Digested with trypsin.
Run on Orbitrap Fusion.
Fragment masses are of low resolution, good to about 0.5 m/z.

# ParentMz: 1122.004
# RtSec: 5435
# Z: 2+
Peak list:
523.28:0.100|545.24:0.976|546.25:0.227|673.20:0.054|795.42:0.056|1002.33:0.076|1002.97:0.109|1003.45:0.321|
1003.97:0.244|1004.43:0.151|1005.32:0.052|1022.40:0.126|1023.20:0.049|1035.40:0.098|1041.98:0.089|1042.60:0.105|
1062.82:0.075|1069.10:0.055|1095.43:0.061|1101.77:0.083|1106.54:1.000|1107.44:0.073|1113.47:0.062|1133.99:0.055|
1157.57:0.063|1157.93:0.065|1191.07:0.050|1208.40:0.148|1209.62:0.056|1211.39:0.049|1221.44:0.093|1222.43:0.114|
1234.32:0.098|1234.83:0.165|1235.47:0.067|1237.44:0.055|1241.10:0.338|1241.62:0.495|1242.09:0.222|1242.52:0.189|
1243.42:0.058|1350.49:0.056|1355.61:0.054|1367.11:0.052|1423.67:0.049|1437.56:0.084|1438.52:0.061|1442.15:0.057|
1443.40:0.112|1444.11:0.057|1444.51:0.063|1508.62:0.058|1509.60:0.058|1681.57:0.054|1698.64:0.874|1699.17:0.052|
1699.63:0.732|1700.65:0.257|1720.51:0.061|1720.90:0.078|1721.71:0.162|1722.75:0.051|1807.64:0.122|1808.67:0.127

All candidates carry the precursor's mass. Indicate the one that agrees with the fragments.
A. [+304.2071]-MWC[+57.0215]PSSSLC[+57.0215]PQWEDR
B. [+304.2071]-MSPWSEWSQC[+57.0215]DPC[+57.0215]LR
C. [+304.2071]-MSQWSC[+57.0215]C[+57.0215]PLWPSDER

Option B.

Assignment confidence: confident, 99%
Annotated peaks: y4 (545.24); y8 (1035.40); y9 (1221.44); y10 (1350.49); y11 (1437.56); y13 (1720.51); y14 (1807.64); b2 (523.28); b6 (1022.40); b7 (1208.40); b9 (1423.67); b11 (1698.64); b11-NH3 (1681.57); y4 isotope (546.25); b6 isotope (1023.20); y11 isotope (1438.52); y14 isotope (1808.67)